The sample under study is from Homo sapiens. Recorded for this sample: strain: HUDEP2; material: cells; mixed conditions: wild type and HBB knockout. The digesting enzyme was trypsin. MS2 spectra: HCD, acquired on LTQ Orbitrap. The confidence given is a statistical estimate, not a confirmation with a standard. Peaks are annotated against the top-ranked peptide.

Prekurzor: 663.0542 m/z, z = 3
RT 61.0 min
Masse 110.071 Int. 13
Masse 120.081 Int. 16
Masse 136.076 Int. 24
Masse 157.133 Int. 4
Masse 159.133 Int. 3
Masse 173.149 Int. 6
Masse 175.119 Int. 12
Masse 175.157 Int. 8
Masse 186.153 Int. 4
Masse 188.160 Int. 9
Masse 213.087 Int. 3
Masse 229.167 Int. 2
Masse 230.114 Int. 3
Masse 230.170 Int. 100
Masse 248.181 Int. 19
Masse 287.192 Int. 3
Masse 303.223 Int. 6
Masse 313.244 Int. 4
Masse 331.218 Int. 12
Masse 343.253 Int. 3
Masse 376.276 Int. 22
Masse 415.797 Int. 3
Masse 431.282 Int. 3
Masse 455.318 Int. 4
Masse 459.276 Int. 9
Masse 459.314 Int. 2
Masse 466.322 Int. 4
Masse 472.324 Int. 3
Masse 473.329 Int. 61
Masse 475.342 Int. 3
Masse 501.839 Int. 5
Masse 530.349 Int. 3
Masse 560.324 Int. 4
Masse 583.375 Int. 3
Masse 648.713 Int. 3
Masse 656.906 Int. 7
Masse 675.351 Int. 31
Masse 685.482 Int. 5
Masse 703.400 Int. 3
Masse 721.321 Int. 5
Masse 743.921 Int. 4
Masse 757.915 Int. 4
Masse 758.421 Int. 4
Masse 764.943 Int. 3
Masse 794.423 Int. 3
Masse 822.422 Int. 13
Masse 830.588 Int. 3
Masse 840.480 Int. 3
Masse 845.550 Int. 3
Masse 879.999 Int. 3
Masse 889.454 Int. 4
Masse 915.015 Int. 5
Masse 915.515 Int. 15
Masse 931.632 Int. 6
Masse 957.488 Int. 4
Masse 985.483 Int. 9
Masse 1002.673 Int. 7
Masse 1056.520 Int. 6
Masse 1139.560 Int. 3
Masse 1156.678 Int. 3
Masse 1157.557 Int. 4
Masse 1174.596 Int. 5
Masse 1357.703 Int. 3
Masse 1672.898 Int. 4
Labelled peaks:
| m/z | ion |
|---|---|
| 230.170 | cleaved tag |
| 473.329 | y2 |
| 675.351 | b4 |
| 136.076 | imm. Y |
| 376.276 | y1 |
| 120.081 | imm. F |
| 822.422 | b5 |
| 331.218 | b1 |
| 985.483 | b6 |
| 459.276 | b2 |
| 656.906 | y7^2 |
| 1002.673 | y5 |
| 931.632 | y4 |
| 1056.520 | b7 |
| 303.223 | a1 |
| 501.839 | y5^2 |
| 758.421 | b9^2 iso1 |
| 466.322 | y4^2 |
| 957.488 | a6 |
| 1157.557 | b8 |
| 455.318 | y2-H2O |
| 757.915 | b9^2 |
| 560.324 | b3 |
| 583.375 | y6^2 |
| 830.588 | y3 |
| 230.114 | int. QT |
| 764.943 | y9^2 |
| 431.282 | a2 |
| 415.797 | y3^2 |
| 530.349 | int. ATK(+229.16) |
| 794.423 | a5 |
| 1139.560 | b8-H2O |
| 459.314 | int. TK(+229.16) |
Candidate: (+229.16)-TQTDFYATK(+229.16)PK(+229.16) (confident, 99%)
Modifications: a TMT 6/10/11-plex tag on the N-terminus, a TMT 6/10/11-plex tag on K9 and a TMT 6/10/11-plex tag on K11 | Elemental formula: C83[13C]12H150N17[15N]3O25 | Precursor error: +0.7 ppm | Backbone bonds with an ion: 10 of 10 | Protein: Protein TALPID3 (KIAA0586, Q9BVV6) | Observed mass: 1986.141 Da | Order not shown by the fragments: none